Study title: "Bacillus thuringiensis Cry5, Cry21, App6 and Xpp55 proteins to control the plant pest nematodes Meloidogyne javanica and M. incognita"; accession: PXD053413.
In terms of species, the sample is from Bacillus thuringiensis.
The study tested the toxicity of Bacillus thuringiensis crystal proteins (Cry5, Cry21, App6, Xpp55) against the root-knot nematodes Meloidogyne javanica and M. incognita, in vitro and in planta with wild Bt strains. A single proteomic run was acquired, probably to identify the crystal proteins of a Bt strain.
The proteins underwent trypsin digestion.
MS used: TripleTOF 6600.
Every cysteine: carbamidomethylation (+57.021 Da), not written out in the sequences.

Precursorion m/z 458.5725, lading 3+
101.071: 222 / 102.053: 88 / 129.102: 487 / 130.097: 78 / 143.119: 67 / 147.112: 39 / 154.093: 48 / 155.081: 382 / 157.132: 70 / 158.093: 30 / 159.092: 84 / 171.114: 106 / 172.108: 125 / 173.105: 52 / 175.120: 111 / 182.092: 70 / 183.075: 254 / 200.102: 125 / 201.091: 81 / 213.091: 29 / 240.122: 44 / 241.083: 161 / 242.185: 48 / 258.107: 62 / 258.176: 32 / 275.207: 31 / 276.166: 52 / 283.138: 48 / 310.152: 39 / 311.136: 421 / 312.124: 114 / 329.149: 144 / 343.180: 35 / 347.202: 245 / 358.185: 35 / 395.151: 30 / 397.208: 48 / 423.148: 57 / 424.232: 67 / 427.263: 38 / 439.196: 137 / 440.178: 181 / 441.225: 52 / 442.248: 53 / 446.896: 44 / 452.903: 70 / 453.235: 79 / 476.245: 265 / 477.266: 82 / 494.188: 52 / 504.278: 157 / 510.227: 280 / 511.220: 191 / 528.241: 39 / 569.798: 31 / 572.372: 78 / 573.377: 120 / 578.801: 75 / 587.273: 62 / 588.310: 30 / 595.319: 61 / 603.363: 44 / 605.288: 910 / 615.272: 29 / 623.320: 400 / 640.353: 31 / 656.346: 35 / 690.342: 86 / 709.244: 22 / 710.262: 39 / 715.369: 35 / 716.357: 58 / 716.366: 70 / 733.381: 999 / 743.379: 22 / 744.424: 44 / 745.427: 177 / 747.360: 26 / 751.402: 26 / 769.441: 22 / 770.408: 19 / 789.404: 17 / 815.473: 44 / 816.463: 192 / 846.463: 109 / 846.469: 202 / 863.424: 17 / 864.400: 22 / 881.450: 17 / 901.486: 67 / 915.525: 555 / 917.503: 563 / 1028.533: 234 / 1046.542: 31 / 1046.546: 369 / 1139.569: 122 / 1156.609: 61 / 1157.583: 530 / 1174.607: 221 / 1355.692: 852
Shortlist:
* QAQEAIKEEATR (99%)
Molecular formula: C56H96N18O22 | Calculated monoisotopic mass: 1372.6947 Da | Cleavages seen: 11 of 11 | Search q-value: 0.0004 | Measured neutral mass: 1372.696 Da
Fragment assignments: [(175.120, "y1"), (276.166, "y2"), (347.202, "y3"), (476.245, "y4"), (605.288, "y5"), (733.381, "y6"), (846.469, "y7"), (917.503, "y8"), (1046.546, "y9"), (1174.607, "y10"), (623.320, "y11 2+"), (200.102, "b2"), (528.241, "b5"), (158.093, "y1-NH3"), (587.273, "y5-H2O"), (715.369, "y6-H2O"), (716.357, "y6-NH3"), (358.185, "y6-H2O 2+"), (1028.533, "y9-H2O"), (1157.583, "y10-NH3"), (578.801, "y10-H2O 2+"), (182.092, "b2-H2O"), (183.075, "b2-NH3"), (310.152, "b3-H2O"), (311.136, "b3-NH3"), (439.196, "b4-H2O"), (440.178, "b4-NH3"), (510.227, "b5-H2O"), (511.220, "b5-NH3"), (751.402, "b7-H2O"), (441.225, "b8-NH3 2+"), (101.071, "a1"), (172.108, "a2"), (242.185, "int. IK"), (258.107, "int. QE")]